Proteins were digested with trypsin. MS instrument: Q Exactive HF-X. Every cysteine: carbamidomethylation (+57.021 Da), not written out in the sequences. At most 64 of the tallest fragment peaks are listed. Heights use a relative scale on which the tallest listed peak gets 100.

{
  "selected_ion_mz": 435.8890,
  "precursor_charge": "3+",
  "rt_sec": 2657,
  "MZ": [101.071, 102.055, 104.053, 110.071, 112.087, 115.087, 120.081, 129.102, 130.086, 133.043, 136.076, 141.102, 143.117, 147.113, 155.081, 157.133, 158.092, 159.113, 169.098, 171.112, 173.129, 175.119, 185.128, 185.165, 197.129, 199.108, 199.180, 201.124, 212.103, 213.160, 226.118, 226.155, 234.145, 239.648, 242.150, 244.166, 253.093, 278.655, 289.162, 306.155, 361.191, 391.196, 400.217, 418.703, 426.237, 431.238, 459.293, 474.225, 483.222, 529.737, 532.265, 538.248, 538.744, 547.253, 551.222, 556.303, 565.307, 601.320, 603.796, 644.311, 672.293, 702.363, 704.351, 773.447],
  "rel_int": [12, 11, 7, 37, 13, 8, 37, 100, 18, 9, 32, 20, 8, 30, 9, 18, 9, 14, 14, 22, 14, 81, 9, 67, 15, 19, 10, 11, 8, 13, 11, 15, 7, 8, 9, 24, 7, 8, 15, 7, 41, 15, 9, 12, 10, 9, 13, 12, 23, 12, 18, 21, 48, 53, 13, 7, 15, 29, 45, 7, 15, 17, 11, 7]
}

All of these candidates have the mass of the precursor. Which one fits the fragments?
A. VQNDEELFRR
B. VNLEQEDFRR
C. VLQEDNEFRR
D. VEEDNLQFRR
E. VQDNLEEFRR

Option C, VLQEDNEFRR.

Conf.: firm
Annotation:
- y1, 175.119
- a2, 185.165
- y8++, 547.253
- y8-NH3++, 538.744
- y9++, 603.796
- y5++, 361.191
- immonium F, 120.081
- y7++, 483.222
- y8-H2O++, 538.248
- b2, 213.160
- immonium R-NH3, 112.087
- y7-H2O++, 474.225
- y6++, 418.703
- immonium Q, 101.071
- immonium E, 102.055
- y5-NH3, 704.351
- y1-NH3, 158.092
- y3++, 239.648